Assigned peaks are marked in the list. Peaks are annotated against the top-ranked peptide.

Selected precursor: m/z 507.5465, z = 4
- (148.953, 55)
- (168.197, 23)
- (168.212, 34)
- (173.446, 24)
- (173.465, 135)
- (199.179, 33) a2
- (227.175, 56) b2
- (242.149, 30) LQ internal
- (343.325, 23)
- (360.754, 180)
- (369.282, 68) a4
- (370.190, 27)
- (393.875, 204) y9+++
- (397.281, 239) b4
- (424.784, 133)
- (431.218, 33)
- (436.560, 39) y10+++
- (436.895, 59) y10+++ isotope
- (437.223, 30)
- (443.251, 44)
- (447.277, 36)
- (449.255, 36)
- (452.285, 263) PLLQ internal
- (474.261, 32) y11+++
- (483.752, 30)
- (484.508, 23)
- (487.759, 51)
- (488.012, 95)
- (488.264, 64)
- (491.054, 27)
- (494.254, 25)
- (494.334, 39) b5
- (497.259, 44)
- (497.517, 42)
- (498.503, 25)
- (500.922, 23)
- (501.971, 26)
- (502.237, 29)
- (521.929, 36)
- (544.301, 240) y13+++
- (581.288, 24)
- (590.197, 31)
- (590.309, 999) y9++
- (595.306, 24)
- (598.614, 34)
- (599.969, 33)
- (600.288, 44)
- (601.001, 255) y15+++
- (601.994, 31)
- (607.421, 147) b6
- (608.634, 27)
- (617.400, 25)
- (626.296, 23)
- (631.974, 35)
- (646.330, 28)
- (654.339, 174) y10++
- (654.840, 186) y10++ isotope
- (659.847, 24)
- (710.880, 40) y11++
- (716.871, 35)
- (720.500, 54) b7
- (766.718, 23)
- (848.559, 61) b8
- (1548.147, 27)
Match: LLGIPLLQPYTTEERRK (90%)
Elemental formula: C92H155N25O26; Precursor mass error: -0.3 ppm; Intensity explained: 64%; Protein: Tubulin-specific chaperone cofactor E-like protein (Tbcel, Q8C5W3); Organism: Mus musculus

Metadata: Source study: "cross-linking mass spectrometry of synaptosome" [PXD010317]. In terms of species, the sample is from Mus musculus. Sample details: run type: fraction series; strain: C57BL/6; material: hippocampus; extract: synaptosome fraction; treatment: DSSO cross-linking; fraction: SCX fraction 19. Proteins were digested with trypsin. Data were collected with CID fragmentation on LTQ Orbitrap Elite.